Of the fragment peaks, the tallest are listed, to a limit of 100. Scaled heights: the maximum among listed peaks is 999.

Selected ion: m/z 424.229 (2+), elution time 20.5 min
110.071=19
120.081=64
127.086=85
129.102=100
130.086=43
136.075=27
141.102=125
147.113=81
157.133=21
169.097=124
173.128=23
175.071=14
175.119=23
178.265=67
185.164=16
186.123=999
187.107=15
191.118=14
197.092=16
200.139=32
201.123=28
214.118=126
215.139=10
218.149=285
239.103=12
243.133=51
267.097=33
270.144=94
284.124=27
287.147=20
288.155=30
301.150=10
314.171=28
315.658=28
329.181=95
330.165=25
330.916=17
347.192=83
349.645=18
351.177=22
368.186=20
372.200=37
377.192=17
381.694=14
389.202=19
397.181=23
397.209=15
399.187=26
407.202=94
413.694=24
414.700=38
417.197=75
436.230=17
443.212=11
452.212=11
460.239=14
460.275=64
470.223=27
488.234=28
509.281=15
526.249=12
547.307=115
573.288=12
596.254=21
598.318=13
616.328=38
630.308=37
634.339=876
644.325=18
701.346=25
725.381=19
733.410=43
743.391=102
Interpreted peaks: 147.113: y(1) +K, 218.149: y(2) +A, 347.192: y(3) +E, 460.275: y(4) +L, 547.307: y(5) +S, 634.339: y(6) +S, 733.410: y(7) +V, 214.118: b(2) +NV, 301.150: b(3) +S, 630.308: b(6) +SLE, 701.346: b(7) +A, 129.102: y(1)-H2O, 130.086: y(1)-NH3, 200.139: y(2)-H2O, 201.123: y(2)-NH3, 329.181: y(3)-H2O, 330.165: y(3)-NH3, 616.328: y(6)-H2O, 197.092: b(2)-NH3, 284.124: b(3)-NH3, 186.123: a(2), 169.097: VS-H2O internal, 175.071: SS internal, 187.107: VS internal, 215.139: LE-CO internal, 243.133: LE internal, 270.144: SSL-H2O internal, 288.155: SSL internal, 314.171: LEA internal, 417.197: SSLE internal
Peptide call: NVSSLEAK
Confidence in the match: firm
Other contenders: none
Modified residues: none
Calculated mass: 846.4447 Da
Intensity explained: 74%
Bond coverage: 7 of 7
Neutral mass: 846.443 Da

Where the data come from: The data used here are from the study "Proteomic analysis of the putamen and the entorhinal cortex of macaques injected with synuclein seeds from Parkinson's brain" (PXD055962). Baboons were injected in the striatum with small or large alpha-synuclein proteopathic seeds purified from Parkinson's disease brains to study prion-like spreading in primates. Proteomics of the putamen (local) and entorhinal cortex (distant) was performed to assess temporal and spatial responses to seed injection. Recorded for this sample: organism: Papio (baboon). Proteins were proteolysed with trypsin. Fragmentation: HCD; instrument: Orbitrap Fusion Lumos.